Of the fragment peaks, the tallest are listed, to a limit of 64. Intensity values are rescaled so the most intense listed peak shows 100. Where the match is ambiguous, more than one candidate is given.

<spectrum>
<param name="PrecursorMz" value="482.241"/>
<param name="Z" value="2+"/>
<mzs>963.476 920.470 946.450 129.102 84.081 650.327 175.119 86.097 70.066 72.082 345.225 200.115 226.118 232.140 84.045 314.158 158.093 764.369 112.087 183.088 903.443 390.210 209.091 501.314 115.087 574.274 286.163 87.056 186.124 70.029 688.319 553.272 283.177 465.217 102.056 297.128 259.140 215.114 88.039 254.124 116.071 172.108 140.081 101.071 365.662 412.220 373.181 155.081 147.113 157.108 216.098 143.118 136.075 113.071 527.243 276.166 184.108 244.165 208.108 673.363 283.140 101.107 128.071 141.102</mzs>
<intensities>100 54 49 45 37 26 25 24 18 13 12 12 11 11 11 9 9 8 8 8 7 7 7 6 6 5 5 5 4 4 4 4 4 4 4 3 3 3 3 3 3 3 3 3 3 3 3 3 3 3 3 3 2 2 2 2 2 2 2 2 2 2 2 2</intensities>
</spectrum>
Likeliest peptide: [+43.0058]-RNPYNTR - 0.80
Measured neutral mass: 962.467 Da
Peaks accounted for:
- y(1), 175.119
- y(2), 276.166
- y(3), 390.210
- y(4), 553.272
- y(5), 650.327
- y(6), 764.369
- b(1), 200.115
- b(2), 314.158
- b(4), 574.274
- b(5), 688.319
- y(1)-H2O, 157.108
- y(1)-NH3, 158.093
- y(2)-NH3, 259.140
- y(3)-NH3, 373.181
- b(2)-NH3, 297.128
- a(2), 286.163
- precursor, 963.476
- P immonium, 70.066
- N immonium, 87.056
- R-NH3 immonium, 112.087
- Y immonium, 136.075

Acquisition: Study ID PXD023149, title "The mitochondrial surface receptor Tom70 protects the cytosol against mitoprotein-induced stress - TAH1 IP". The sample was prepared from Saccharomyces cerevisiae. The sample: material: cell lysate; extract: GFP-Trap immunoprecipitate. Cleaved with trypsin. The measurements were made on Q Exactive HF. Fragment m/z values are singly charged equivalents where a charge could be assigned, and as recorded otherwise.